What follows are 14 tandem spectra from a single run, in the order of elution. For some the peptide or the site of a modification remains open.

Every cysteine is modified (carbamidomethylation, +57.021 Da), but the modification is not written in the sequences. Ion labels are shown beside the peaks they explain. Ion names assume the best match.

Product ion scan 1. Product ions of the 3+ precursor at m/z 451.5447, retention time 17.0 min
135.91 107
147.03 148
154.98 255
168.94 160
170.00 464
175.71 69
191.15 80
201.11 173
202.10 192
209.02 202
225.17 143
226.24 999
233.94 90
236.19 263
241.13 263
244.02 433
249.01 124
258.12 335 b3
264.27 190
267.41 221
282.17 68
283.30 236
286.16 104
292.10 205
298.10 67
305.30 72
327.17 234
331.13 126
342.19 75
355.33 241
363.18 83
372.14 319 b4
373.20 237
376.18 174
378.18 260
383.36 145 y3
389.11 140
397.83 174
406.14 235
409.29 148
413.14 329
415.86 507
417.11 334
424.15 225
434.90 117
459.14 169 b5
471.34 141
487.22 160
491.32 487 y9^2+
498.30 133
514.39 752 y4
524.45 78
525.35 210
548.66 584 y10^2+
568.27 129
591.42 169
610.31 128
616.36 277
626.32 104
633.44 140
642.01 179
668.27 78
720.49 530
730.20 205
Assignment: AGENSGSVHMHAR, probability 0.30 or another sequence or form, probability 0.70

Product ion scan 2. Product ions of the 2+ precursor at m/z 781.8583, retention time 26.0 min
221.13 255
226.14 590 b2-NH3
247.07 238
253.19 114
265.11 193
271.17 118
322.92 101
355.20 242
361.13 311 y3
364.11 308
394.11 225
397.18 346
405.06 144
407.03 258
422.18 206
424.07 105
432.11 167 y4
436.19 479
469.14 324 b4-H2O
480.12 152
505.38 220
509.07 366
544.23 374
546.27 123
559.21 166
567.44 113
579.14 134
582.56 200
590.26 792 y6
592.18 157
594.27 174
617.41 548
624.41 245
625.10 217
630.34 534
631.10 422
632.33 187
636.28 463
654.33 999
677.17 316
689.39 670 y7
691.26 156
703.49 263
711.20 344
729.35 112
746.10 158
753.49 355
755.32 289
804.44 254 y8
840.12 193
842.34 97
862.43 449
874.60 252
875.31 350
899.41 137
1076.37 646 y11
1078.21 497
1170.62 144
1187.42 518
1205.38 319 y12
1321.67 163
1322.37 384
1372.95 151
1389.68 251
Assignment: NKDETNGDVSAAADR, probability 0.85 or another sequence or form, probability 0.15

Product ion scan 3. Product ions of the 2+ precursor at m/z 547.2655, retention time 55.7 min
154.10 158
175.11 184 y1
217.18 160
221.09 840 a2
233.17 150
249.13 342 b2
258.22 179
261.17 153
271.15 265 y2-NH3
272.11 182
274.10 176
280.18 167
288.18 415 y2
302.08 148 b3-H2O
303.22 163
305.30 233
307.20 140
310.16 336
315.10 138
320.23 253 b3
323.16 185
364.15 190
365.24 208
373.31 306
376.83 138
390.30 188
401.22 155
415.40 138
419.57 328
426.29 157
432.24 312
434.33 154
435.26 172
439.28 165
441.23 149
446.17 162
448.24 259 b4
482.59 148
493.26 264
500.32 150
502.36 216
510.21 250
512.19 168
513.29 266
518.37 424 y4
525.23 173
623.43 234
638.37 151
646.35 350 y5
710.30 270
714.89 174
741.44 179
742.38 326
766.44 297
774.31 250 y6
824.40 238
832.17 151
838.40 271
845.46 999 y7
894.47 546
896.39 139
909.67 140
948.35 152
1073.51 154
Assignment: TFAQQDDLR, probability 0.65 or another sequence or form, probability 0.35

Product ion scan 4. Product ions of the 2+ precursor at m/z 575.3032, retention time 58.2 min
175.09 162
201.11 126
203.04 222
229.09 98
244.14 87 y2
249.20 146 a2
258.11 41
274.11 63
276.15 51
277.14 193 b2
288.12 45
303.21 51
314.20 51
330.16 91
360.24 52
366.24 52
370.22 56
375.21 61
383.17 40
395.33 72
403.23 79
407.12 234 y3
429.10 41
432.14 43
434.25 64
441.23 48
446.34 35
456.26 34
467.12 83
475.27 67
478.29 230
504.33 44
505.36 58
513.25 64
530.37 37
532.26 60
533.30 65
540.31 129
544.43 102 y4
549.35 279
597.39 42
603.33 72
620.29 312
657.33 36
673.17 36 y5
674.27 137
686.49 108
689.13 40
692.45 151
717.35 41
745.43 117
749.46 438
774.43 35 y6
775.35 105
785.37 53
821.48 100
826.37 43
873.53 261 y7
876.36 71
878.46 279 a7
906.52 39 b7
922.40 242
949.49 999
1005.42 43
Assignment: YIVTEHYPK, probability 0.80 or another sequence or form, probability 0.20

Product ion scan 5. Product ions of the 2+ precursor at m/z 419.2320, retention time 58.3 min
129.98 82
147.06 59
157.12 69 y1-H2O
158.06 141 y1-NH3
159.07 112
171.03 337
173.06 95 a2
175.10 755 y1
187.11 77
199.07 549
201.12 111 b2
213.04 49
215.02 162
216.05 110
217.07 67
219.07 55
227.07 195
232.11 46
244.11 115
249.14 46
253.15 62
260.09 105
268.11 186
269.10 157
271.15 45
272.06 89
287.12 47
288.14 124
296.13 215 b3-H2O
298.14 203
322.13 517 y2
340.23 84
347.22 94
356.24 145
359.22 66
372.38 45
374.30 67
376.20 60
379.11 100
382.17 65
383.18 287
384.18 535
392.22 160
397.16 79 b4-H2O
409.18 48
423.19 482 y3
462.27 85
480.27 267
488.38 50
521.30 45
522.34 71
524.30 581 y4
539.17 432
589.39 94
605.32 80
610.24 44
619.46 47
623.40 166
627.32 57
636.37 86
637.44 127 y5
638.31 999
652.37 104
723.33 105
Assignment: EAITTFR, probability 0.90

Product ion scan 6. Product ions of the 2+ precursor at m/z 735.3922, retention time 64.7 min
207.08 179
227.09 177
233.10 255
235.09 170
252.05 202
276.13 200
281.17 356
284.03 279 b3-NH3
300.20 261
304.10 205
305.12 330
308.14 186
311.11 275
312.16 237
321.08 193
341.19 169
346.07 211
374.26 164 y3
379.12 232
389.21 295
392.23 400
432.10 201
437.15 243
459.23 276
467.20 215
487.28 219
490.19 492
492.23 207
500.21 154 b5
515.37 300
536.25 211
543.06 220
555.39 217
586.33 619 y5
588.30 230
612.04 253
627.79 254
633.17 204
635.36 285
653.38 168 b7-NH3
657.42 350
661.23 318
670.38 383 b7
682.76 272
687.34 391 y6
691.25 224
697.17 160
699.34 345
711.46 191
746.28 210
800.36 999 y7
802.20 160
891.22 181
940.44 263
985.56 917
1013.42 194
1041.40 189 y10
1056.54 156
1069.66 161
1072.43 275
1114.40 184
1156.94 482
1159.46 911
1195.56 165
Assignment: QATQAGIITPDQAR, probability 0.65 or another sequence or form, probability 0.35

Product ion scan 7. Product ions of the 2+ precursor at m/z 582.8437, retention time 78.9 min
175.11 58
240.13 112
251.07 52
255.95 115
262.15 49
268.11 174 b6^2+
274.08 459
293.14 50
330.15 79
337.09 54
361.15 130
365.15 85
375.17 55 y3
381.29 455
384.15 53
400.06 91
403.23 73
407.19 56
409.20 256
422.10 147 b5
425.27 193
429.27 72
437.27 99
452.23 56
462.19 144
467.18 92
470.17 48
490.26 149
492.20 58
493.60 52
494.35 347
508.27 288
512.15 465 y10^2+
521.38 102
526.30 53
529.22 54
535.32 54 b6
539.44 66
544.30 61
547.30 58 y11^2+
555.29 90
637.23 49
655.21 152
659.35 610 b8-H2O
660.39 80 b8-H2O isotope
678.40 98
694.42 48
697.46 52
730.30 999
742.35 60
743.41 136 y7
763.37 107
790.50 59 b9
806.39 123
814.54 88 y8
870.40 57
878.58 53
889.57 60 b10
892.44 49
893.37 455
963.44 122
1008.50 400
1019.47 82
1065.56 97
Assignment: AAAHALAALVEK, probability 0.70 or another sequence or form, probability 0.30

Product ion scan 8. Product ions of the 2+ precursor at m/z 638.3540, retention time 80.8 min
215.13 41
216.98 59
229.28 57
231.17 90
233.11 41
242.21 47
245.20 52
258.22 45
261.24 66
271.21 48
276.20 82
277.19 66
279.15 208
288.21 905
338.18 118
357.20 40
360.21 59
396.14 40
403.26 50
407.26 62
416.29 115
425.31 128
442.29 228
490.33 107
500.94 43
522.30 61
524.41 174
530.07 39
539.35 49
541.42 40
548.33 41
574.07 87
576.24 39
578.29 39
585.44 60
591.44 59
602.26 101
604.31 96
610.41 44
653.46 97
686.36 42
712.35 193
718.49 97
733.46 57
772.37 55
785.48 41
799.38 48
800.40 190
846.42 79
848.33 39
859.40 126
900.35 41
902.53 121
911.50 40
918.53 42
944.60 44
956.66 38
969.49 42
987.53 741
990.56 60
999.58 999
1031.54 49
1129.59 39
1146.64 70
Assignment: not identified

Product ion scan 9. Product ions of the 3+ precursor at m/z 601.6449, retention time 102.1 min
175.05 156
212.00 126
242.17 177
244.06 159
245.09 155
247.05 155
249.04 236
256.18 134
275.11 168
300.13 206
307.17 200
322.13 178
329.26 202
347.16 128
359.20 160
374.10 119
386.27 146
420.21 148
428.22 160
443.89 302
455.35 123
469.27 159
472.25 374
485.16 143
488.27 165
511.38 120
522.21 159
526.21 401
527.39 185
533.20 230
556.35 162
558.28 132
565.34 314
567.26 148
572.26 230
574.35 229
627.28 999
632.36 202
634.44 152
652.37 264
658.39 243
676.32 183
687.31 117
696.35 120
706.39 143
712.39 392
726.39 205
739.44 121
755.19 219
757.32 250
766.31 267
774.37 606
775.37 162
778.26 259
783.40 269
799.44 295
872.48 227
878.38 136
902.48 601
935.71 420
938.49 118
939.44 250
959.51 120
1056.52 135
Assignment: unidentified

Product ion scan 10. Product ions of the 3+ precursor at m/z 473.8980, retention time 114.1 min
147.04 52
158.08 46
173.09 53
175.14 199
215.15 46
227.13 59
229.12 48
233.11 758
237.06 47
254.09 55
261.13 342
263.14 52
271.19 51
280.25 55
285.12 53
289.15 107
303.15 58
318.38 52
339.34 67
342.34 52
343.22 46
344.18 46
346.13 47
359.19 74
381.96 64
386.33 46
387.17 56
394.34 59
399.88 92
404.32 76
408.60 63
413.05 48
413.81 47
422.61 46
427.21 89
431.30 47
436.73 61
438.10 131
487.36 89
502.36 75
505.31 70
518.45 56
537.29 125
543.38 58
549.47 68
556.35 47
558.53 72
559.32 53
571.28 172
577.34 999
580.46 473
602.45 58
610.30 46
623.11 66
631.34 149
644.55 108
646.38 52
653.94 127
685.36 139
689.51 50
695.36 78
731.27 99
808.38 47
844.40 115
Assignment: none found

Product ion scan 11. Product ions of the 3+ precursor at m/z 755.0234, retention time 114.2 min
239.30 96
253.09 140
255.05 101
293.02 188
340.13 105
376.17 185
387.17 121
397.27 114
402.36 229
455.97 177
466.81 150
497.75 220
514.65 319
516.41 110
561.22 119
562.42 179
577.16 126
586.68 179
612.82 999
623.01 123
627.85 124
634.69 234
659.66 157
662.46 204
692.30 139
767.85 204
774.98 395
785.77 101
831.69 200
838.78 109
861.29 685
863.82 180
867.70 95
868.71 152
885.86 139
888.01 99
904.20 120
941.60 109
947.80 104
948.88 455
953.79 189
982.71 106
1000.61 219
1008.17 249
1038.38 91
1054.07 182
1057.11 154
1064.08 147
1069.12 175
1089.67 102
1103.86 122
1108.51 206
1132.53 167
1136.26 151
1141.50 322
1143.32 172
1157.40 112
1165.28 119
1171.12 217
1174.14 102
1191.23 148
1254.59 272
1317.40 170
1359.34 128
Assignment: no peptide assigned

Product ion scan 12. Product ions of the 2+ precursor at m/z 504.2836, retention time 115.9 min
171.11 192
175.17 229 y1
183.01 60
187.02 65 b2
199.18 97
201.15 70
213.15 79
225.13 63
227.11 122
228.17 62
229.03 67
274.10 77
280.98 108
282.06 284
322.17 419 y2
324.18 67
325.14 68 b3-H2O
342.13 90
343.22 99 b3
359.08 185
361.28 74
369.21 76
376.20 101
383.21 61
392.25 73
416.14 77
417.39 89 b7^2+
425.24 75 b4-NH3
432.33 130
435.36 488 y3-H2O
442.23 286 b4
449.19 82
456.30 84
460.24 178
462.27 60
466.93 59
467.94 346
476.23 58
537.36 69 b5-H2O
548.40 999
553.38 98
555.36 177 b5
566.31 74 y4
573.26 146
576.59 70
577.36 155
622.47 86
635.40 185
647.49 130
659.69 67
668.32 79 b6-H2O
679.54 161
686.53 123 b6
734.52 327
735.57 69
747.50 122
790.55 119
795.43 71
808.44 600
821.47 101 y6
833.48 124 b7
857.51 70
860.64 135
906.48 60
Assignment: DARVLMFR, probability 0.70 or another sequence or form, probability 0.30

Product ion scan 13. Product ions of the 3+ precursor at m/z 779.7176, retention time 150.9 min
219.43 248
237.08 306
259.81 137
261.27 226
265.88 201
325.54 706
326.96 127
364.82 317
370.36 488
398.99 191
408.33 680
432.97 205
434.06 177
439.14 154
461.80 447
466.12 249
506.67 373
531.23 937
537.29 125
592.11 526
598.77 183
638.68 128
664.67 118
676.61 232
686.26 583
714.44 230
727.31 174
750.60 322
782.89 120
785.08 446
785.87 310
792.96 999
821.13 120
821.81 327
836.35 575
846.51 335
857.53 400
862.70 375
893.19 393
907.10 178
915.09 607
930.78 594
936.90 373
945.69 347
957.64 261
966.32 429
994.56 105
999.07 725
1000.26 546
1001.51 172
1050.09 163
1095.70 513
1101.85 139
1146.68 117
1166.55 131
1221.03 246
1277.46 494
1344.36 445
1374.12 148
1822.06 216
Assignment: no peptide assigned

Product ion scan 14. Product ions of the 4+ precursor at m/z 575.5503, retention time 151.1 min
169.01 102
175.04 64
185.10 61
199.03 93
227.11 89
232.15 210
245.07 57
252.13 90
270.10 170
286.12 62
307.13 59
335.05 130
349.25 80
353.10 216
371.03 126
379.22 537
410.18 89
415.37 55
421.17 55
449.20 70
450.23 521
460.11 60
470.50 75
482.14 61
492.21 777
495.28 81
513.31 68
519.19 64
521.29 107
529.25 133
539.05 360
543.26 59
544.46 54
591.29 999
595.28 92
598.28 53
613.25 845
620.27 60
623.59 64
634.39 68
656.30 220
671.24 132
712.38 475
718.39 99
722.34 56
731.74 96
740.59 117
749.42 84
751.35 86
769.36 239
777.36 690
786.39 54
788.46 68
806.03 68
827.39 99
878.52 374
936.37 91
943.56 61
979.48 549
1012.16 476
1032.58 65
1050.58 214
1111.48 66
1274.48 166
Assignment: unknown

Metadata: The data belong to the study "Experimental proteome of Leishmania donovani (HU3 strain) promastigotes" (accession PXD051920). Species of origin: Leishmania donovani. Deep proteome profiling of Leishmania donovani HU3 promastigotes used for proteogenomic re-annotation of the genome, including new protein-coding genes, N-terminal extensions and post-translational modifications. A single cultured sample was digested by different procedures (S-Trap or in-gel, trypsin or chymotrypsin) and analysed by LC-MS/MS; there are no experimental groups. Experimental condition: strain: HU3; material: promastigote cells; time: mid-logarithmic growth phase; medium: RPMI with 10% fetal bovine serum and hemin. The digest was prepared with trypsin. The experiment used LTQ Orbitrap Velos as its mass spectrometer. Expect fragment mass errors of up to 0.5 m/z.